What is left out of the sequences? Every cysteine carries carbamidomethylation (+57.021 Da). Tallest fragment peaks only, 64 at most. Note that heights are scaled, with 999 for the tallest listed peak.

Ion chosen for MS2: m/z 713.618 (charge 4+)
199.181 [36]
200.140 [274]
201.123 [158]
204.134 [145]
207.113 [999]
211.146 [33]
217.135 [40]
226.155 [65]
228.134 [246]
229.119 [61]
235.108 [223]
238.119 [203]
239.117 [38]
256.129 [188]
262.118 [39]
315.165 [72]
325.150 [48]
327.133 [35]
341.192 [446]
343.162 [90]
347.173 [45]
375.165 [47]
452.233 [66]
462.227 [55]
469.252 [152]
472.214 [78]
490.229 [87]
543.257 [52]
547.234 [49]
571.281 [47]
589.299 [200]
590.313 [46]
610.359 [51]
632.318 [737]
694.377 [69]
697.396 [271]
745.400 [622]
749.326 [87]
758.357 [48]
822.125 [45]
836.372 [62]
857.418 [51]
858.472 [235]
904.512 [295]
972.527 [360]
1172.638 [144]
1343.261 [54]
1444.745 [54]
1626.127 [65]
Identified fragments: 204.134 -> y2 +GK | 341.192 -> y3 +H | 469.252 -> y4 +Q | 632.318 -> y5 +Y | 745.400 -> y6 +L | 858.472 -> y7 +L | 972.527 -> y8 +N | 1172.638 -> y10 +SL | 235.108 -> b2 +AY | 490.229 -> b5 +PSA | 472.214 -> b5-18 | 207.113 -> a2 | 200.140 -> internal LN-28 | 201.123 -> internal SL | 226.155 -> internal PK | 228.134 -> internal LN | 229.119 -> internal LD | 238.119 -> internal PSA-18 | 256.129 -> internal PSA | 315.165 -> internal SLN | 343.162 -> internal PSAS | 589.299 -> internal PSASFV | 610.359 -> internal PKLDGV
Likeliest peptide: AYPSASFVCSPKLDGVSLNLLYQHGK (fairly high)
Modifications: only the fixed ones
Elemental formula: C129H199N33O38S
Explained intensity: 77%
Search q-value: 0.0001
Protein's organism: Helicobacter pylori

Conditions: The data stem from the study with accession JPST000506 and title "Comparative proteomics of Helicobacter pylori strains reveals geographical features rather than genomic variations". Conditions of this sample: organism: Helicobacter pylori. The protein sample was treated with trypsin for digestion.